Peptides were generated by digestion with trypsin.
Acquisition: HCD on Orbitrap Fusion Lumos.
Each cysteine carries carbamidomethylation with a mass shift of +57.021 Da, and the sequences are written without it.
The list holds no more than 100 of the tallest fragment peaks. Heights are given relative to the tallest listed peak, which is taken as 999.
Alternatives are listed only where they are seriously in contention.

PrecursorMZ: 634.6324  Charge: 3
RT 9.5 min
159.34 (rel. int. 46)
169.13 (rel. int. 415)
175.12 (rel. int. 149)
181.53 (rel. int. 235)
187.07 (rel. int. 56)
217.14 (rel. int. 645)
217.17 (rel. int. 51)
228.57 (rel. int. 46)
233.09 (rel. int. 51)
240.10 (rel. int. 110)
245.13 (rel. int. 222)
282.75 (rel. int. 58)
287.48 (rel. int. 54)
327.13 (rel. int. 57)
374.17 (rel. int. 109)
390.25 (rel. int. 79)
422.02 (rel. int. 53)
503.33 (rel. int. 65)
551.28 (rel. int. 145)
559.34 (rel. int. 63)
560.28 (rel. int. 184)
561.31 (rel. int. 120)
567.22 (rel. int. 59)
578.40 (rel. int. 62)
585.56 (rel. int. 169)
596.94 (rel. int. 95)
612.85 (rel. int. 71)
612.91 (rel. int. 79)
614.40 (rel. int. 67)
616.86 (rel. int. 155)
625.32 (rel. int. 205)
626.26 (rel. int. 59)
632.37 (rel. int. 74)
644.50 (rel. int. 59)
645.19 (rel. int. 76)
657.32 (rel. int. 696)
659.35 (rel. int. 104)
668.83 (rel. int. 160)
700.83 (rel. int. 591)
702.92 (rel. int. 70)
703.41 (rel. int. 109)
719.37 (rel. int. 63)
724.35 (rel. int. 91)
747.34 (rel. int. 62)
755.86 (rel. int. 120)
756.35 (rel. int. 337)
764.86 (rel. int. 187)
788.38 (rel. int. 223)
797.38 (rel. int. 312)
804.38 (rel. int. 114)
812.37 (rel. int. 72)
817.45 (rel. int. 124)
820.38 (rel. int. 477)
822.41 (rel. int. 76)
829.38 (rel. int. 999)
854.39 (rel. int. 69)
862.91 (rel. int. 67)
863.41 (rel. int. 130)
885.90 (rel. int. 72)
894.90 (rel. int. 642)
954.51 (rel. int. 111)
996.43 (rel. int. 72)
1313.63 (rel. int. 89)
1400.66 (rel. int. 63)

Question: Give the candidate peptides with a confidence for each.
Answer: IMEQSPDM[Oxidation]HNAEISKR
Reliability: 99%

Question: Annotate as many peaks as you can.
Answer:
175.12 → y1
217.14 → a2
245.13 → b2
374.17 → b3
390.25 → y3
503.33 → y4
551.28 → y9^2
596.94 → y15^3
625.32 → y11-CH4SO^2
632.37 → y5
657.32 → y11^2
668.83 → y12-CH4SO^2
700.83 → y12^2
703.41 → y6
755.86 → y13-H2O^2
756.35 → y13-NH3^2
764.86 → y13^2
797.38 → y14-CH4SO^2
817.45 → y7
820.38 → y14-H2O^2
829.38 → y14^2
862.91 → y15-CH4SO^2
863.41 → y15-CH4SO^2 M+1
885.90 → y15-H2O^2
894.90 → y15^2
954.51 → y8
1313.63 → y11
1400.66 → y12